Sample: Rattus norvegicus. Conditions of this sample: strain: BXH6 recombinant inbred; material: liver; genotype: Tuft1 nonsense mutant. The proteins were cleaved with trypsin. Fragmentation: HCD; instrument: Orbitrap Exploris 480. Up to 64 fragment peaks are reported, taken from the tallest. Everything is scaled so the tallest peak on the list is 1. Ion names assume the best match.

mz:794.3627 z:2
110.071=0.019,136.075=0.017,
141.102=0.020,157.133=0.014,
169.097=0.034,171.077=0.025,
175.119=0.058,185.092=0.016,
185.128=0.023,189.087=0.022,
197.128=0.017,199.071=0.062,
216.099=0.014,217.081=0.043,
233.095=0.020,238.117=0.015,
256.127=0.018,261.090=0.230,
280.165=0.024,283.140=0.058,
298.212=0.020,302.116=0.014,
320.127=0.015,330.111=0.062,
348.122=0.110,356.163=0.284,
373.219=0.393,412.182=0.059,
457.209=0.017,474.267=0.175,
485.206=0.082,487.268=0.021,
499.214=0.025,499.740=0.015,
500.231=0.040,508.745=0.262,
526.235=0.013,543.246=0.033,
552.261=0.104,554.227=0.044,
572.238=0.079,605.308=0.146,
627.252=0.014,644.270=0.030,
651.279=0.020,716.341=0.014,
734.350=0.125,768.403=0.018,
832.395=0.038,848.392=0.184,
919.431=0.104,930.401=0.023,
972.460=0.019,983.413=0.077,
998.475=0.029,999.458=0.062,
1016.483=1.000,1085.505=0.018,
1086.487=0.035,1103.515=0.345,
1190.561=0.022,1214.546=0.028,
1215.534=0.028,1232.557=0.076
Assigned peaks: 175.119 is y_1 +R, 373.219 is y_3 +PT, 474.267 is y_4 +T, 605.308 is y_5 +M, 734.350 is y_6 +E, 848.392 is y_7 +N, 919.431 is y_8 +A, 1016.483 is y_9 +P, 508.745 is y_9++, 1103.515 is y_10 +S, 552.261 is y_10++, 1232.557 is y_11 +E, 356.163 is b_3 +(pyro)-QLM, 485.206 is b_4 +E, 572.238 is b_5 +S, 983.413 is b_9, 716.341 is y_6-H2O, 998.475 is y_9-H2O, 999.458 is y_9-NH3, 499.740 is y_9-H2O++, 500.231 is y_9-NH3++, 1085.505 is y_10-H2O, 1086.487 is y_10-NH3, 1214.546 is y_11-H2O, 1215.534 is y_11-NH3, 554.227 is b_5-H2O, 651.279 is b_6-H2O, 197.128 is a_2, 457.209 is a_4, 141.102 is int. PA-CO, 169.097 is int. PA, 185.092 is int. SP, 189.087 is int. ES-CO, 199.071 is int. ES-H2O, 217.081 is int. ES, 233.095 is int. MT, 238.117 is int. SPA-H2O, 256.127 is int. SPA, 261.090 is int. ME, 283.140 is int. PAN, 330.111 is int. MES-H2O, 348.122 is int. MES, 412.182 is int. PANE, 644.270 is int. PANEMT
Ranking: {"(pyro)-QLMESPANEMTPTR": "99%"}
Formula: C65H106N18O24S2
Theoretical neutral mass: 1586.7069 Da
Error: +2.5 ppm
Bond coverage: 10 of 13
From protein: Cytosol aminopeptidase (Lap3, Q68FS4)
Observed mass: 1586.711 Da